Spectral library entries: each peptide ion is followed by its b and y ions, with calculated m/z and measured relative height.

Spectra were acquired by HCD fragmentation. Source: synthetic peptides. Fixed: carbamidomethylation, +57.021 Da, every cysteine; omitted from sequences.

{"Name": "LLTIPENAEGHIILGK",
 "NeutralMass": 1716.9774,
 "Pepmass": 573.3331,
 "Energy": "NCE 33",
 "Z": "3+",
 "masses": [147.1128, 159.1128, 204.1343, 227.1754, 317.2183, 328.2231, 430.3024, 526.2984, 543.3865, 590.8196, 639.3461, 680.4454, 695.8881, 737.4669, 746.4119, 802.9540, 866.5094, 937.5466, 1051.5895, 1180.6321, 1277.6848],
 "heights": [44, 5, 19, 41, 13, 17, 6, 5, 2, 3, 100, 3, 6, 8, 5, 3, 6, 4, 10, 3, 8],
 "assignment": ["y1", "y3²⁺", "y2", "b2", "y3", "b3", "y4", "y10²⁺", "y5", "y11²⁺", "y12²⁺", "y6", "y13²⁺", "y7", "y14²⁺", "y15²⁺", "y8", "y9", "y10", "y11", "y12"]}

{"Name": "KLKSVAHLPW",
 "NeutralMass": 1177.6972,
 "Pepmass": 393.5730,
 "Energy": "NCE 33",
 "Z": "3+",
 "masses": [205.0972, 229.1603, 242.1863, 302.1499, 314.2130, 370.2813, 382.7425, 415.2340, 439.2845, 457.3133, 469.2664, 487.8109, 552.2929, 556.3817, 623.3300, 627.4188, 764.4777, 809.4304, 877.5618],
 "heights": [34, 1, 9, 100, 1, 3, 55, 4, 23, 1, 1, 3, 1, 2, 1, 7, 15, 1, 4],
 "assignment": ["y1", "b4²⁺", "b2", "y2", "b6²⁺", "b3", "b7²⁺", "y3", "b8²⁺", "b4", "y8²⁺", "b9²⁺", "y4", "b5", "y5", "b6", "b7", "y7", "b8"]}

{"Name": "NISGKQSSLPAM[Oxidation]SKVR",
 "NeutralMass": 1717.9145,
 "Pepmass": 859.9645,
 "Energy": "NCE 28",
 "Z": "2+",
 "masses": [175.1190, 228.1343, 274.1874, 315.1663, 372.1878, 402.2823, 489.3144, 500.2827, 610.3268, 628.3413, 636.3497, 674.3743, 702.8850, 707.3868, 715.3734, 746.4011, 802.4053, 802.9431, 804.4396, 915.4894, 917.5237, 1004.5557, 1091.5878, 1219.6464, 1347.7413, 1404.7628, 1491.7948, 1544.8101],
 "heights": [14, 32, 5, 12, 5, 4, 8, 16, 13, 31, 4, 15, 24, 5, 15, 98, 7, 12, 100, 31, 17, 24, 56, 49, 3, 7, 11, 3],
 "assignment": ["y1", "b2", "y2", "b3", "b4", "y3", "y4", "b5", "y11²⁺", "b6", "y5", "y12²⁺", "y13²⁺", "y6", "b7", "y14²⁺", "b8", "y15²⁺", "y7", "b9", "y8", "y9", "y10", "y11", "y12", "y13", "y14", "b15"]}

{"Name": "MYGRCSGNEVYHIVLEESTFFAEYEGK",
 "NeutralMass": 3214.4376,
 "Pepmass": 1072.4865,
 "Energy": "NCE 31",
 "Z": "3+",
 "masses": [147.1128, 204.1343, 333.1768, 496.2402, 528.2053, 577.7395, 625.2828, 696.3199, 727.8006, 784.3427, 833.8769, 843.3883, 890.4189, 1055.4033, 1154.4717, 1178.5364, 1317.5350, 1436.6216, 1549.7057],
 "heights": [20, 41, 7, 26, 11, 11, 20, 23, 100, 53, 44, 23, 9, 11, 26, 24, 42, 21, 12],
 "assignment": ["y1", "y2", "y3", "y4", "b9²⁺", "b10²⁺", "y5", "y6", "b12²⁺", "b13²⁺", "b14²⁺", "y7", "b15²⁺", "b9", "b10", "y10", "b11", "y12", "y13"]}

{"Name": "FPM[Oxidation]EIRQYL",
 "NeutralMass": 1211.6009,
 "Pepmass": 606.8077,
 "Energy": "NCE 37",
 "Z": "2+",
 "masses": [132.1019, 245.1284, 290.1661, 295.1652, 392.1638, 395.6995, 423.2238, 459.7287, 521.2064, 533.2735, 579.3250, 692.4090, 790.3916, 821.4516, 918.4502, 968.4870, 1065.5398],
 "heights": [12, 11, 1, 7, 2, 2, 4, 2, 3, 33, 41, 64, 3, 100, 2, 51, 8],
 "assignment": ["y1", "b2", "y4²⁺", "y2", "b3", "b6²⁺", "y3", "b7²⁺", "b4", "y8²⁺", "y4", "y5", "b6", "y6", "b7", "y7", "y8"]}

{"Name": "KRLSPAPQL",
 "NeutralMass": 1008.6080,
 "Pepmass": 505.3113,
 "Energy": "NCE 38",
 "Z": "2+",
 "masses": [132.1019, 260.1605, 285.2033, 291.6897, 327.2083, 357.2133, 375.7347, 398.2874, 428.2504, 439.7640, 485.3195, 525.3031, 582.3722, 653.4093, 750.4621, 878.5207, 881.5203],
 "heights": [4, 6, 4, 8, 9, 21, 15, 1, 1, 5, 7, 1, 9, 100, 1, 6, 1],
 "assignment": ["y1", "y2", "b2", "b5²⁺", "b6²⁺", "y3", "b7²⁺", "b3", "y4", "b8²⁺", "b4", "y5", "b5", "b6", "b7", "b8", "y8"]}

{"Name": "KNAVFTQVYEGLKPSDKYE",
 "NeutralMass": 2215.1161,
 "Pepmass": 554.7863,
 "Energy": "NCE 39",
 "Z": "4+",
 "masses": [148.0604, 311.1237, 314.1823, 369.6689, 413.2507, 439.2187, 518.7691, 560.3191, 583.2904, 661.3668, 664.8221, 696.6810, 738.3304, 789.4254, 889.4596, 1036.5310],
 "heights": [100, 28, 10, 6, 28, 6, 9, 24, 9, 6, 21, 16, 40, 14, 20, 14],
 "assignment": ["y1", "y2", "b3", "y6²⁺", "b4", "y3", "y9²⁺", "b5", "y10²⁺", "b6", "y11²⁺", "y18³⁺", "y6", "b7", "b16²⁺", "y9"]}

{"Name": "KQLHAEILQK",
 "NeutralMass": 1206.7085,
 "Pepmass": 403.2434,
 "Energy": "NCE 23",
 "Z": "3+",
 "masses": [147.1128, 194.6314, 251.1734, 254.1555, 257.1608, 275.1714, 289.6741, 315.6947, 351.2133, 354.1954, 370.2449, 388.2554, 410.7374, 419.7427, 467.2794, 476.2847, 501.3395, 507.3038, 531.3087, 540.3140, 578.3409, 630.3821, 701.4192, 707.3835, 820.4676, 838.4781, 933.5516, 951.5622],
 "heights": [93, 1, 4, 100, 17, 25, 41, 1, 33, 75, 10, 37, 78, 37, 60, 43, 50, 37, 63, 61, 3, 42, 40, 12, 19, 6, 20, 1],
 "assignment": ["y1", "y3²⁺", "y4²⁺", "b4²⁺", "b2", "y2", "b5²⁺", "y5²⁺", "y6²⁺", "b6²⁺", "b3", "y3", "b7²⁺", "y7²⁺", "b8²⁺", "y8²⁺", "y4", "b4", "b9²⁺", "y9²⁺", "b5", "y5", "y6", "b6", "b7", "y7", "b8", "y8"]}

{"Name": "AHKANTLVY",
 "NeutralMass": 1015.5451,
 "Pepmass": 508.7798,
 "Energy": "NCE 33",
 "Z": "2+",
 "masses": [182.0812, 209.1033, 261.6428, 281.1496, 312.1666, 337.1983, 368.7086, 408.2354, 418.2429, 473.2613, 522.2783, 623.3260, 736.4100, 808.4564, 835.4785],
 "heights": [100, 61, 1, 79, 11, 41, 51, 11, 14, 3, 28, 38, 97, 12, 16],
 "assignment": ["y1", "b2", "b5²⁺", "y2", "b6²⁺", "b3", "b7²⁺", "b4", "b8²⁺", "y8²⁺", "b5", "b6", "b7", "y7", "b8"]}

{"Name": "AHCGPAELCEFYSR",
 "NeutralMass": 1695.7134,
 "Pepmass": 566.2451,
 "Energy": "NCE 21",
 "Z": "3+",
 "masses": [175.1190, 209.1033, 262.1077, 262.1510, 286.6450, 297.6263, 351.1663, 362.1476, 369.1339, 418.6896, 425.2143, 426.1554, 431.1816, 487.7237, 498.7049, 552.2449, 563.2263, 572.2827, 594.2453, 636.2899, 636.7604, 701.3253, 718.2921, 723.2879, 744.8159, 836.3719, 861.3560, 974.4400, 996.4026, 1103.4827, 1125.4452],
 "heights": [4, 3, 1, 18, 7, 7, 2, 27, 1, 47, 37, 2, 47, 34, 27, 1, 27, 64, 17, 1, 12, 90, 4, 90, 1, 50, 100, 17, 8, 1, 6],
 "assignment": ["y1", "b2", "b5²⁺", "y2", "y4²⁺", "b6²⁺", "y5²⁺", "b7²⁺", "b3", "b8²⁺", "y3", "b4", "y6²⁺", "y7²⁺", "b9²⁺", "y8²⁺", "b10²⁺", "y4", "b6", "y10²⁺", "b11²⁺", "y5", "b12²⁺", "b7", "y12²⁺", "b8", "y6", "y7", "b9", "y8", "b10"]}

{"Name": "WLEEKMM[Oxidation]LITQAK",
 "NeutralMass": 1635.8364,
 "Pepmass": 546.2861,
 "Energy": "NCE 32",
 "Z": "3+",
 "masses": [147.1128, 218.1499, 300.1707, 346.2085, 447.2562, 540.3012, 560.3402, 604.8225, 669.3438, 673.4243, 725.8859, 820.4597, 951.5002],
 "heights": [43, 41, 18, 14, 100, 44, 57, 57, 91, 19, 93, 36, 47],
 "assignment": ["y1", "y2", "b2", "y3", "y4", "y9²⁺", "y5", "y10²⁺", "y11²⁺", "y6", "y12²⁺", "y7", "y8"]}

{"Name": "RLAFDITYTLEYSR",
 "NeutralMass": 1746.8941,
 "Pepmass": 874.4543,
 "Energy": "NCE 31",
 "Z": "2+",
 "masses": [175.1190, 425.2143, 541.2875, 603.3250, 768.3887, 817.4567, 931.4520, 980.5200, 1032.4996, 1081.5676, 1145.5837, 1194.6517, 1260.6107, 1323.6943, 1478.7162, 1573.7897, 1591.8003],
 "heights": [24, 25, 5, 100, 6, 8, 9, 8, 11, 5, 79, 9, 9, 33, 8, 11, 20],
 "assignment": ["y1", "y3", "b9²⁺", "b5", "y6", "b7", "y7", "b8", "y8", "b9", "y9", "b10", "y10", "b11", "y12", "b13", "y13"]}